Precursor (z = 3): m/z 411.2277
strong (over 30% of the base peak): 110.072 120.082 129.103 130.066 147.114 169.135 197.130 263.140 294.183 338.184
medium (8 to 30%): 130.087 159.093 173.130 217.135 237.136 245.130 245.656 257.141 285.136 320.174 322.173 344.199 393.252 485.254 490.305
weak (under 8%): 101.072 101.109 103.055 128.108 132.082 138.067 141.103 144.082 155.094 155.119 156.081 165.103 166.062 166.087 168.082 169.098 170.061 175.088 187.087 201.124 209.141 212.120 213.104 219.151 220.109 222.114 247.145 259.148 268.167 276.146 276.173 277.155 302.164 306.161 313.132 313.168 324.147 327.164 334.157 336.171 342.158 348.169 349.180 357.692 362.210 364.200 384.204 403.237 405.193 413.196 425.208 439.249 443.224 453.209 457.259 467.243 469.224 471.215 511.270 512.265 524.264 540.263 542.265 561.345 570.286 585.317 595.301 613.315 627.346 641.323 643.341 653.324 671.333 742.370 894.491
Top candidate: TVHFWAPVFK (0.99)
Mods: none
Protein: Mitochondrial pyruvate carrier (CAALFM_CR08610WA, Q5A328)
Organism: Candida albicans
Annotation: {"y_2": 294.183, "immonium F": 120.082, "immonium H": 110.072, "y_1": 147.114, "y_3 2+": 197.130, "b_3": 338.184, "y_1-H2O": 129.103, "y_4": 490.305, "y_4 2+": 245.656, "a_2": 173.130, "immonium W": 159.093, "int(HF)": 285.136, "y_1-NH3": 130.087, "b_4": 485.254, "y_3": 393.252, "int(HF-CO)": 257.141, "int(VH)": 237.136, "b_3-H2O": 320.174, "int(PVF)": 344.199, "y_2-H2O": 276.173, "int(VF-CO)": 219.151, "int(VHF)": 384.204, "int(HFW)": 471.215, "b_6": 742.370, "y_5": 561.345, "a_4": 457.259, "b_5": 671.333, "b_4-H2O": 467.243, "b_2": 201.124, "a_5": 643.341, "int(AP)": 169.098, "int(VF)": 247.145, "b_5-H2O 2+": 327.164, "int(FW)": 334.157, "int(FWA)": 405.193, "b_5 2+": 336.171, "y_2-NH3": 277.155, "int(FW-CO)": 306.161, "int(VHFW)": 570.286, "int(VH-CO)": 209.141, "int(AP-CO)": 141.103, "b_5-H2O": 653.324, "y_7": 894.491, "int(APV)": 268.167, "immonium K": 101.109}

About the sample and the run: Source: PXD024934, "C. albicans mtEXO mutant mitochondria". The sample material stems from Candida albicans. Recorded for this sample: material: isolated mitochondria; extract: FASP trypsin digest. The proteins underwent trypsin digestion. MS/MS on LTQ Orbitrap Elite, fragmentation by HCD.